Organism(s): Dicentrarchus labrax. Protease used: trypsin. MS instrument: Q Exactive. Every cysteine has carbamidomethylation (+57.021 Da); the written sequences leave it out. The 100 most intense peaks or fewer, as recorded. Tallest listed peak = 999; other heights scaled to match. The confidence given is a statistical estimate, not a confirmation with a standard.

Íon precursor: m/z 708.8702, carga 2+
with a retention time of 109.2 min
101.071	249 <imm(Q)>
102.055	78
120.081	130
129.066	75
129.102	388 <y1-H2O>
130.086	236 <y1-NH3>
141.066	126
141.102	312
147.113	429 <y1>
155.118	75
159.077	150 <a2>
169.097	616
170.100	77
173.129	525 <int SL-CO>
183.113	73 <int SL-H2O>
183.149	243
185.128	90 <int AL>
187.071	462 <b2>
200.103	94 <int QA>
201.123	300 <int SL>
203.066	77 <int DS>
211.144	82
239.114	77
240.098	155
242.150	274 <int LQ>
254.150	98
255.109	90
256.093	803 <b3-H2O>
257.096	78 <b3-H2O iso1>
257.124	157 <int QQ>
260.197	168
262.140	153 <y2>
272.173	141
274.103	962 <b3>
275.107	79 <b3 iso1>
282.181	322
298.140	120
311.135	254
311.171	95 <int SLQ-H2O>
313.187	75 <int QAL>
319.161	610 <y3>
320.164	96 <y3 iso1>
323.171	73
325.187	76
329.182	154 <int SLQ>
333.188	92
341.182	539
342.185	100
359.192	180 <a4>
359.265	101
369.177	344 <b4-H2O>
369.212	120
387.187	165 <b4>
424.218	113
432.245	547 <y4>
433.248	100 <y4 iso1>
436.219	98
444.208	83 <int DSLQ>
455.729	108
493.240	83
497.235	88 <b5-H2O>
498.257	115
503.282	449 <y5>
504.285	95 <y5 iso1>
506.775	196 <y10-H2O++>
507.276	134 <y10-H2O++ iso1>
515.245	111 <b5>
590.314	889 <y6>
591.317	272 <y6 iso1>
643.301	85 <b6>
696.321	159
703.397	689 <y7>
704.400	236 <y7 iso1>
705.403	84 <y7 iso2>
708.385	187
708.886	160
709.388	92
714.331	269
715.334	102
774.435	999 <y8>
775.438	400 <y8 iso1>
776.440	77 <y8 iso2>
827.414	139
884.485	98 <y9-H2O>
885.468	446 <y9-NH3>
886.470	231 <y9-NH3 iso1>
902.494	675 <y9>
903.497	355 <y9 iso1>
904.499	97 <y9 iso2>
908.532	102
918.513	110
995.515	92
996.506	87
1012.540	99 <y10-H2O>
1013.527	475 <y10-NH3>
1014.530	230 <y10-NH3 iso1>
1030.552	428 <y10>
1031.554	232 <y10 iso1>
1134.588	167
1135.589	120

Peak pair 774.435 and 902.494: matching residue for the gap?
Observed difference: 128.059. Matching residue: glutamine (Q). Residue mass: 128.059.

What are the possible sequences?
ADSLQQALSALGDK
Conf.: 0.99

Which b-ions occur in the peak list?
b2, b3, b4, b5 and b6.

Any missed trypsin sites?
Count: 0.

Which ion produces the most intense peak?
Peak at m/z 774.435, assigned y8: the last 8 residues (ALSALGDK), charge 1+.